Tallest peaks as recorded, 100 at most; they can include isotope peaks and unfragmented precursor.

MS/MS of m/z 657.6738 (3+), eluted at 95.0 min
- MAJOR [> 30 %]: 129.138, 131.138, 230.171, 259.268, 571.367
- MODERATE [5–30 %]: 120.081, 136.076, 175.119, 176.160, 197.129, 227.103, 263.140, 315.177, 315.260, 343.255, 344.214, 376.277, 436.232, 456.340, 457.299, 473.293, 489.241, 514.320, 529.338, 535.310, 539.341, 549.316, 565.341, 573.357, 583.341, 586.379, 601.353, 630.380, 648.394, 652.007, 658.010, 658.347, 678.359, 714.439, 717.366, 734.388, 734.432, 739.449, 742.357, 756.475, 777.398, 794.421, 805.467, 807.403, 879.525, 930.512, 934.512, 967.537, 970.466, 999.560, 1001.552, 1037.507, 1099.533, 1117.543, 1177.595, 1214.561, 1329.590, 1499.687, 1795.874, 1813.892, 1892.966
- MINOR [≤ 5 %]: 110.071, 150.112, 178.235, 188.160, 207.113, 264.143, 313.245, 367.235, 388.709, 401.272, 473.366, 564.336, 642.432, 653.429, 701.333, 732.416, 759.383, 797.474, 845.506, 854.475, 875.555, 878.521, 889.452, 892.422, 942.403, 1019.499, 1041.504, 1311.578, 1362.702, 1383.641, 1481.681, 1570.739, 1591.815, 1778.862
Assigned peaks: 230.171 = cleaved tag, 131.138 = reporter ion, 129.138 = reporter ion, 601.353 = b4, 175.119 = y1, 136.076 = Y immonium, 930.512 = b7, 120.081 = F immonium, 807.403 = y6, 678.359 = y5, 514.320 = b3, 714.439 = b5, 970.466 = y7, 436.232 = y3, 1001.552 = b8, 583.341 = b4-H2O, 549.316 = y4, 344.214 = b1, 573.357 = a4, 457.299 = b2, 797.474 = b6-H2O, 1041.504 = y8
Ranking:
#1 [TMT6plex]-NLGSLTDAYEEIFNR (99%)
Mods: a TMT 6/10/11-plex tag on the N-terminus
Calculated monoisotopic mass: 1969.9948 Da
Intensity explained: 35%
Backbone bonds with an ion: 12 of 14
Source protein: Phosphoribosylaminoimidazole-succinocarboxamide synthase (purC, P12046)
Organism: Bacillus subtilis
Neutral mass: 1970.000 Da
Residues whose order the peaks leave open: T6-D7, F13-N14

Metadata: Source species: Bacillus subtilis PY79. Digestion: trypsin. The instrument in this experiment was Orbitrap Fusion.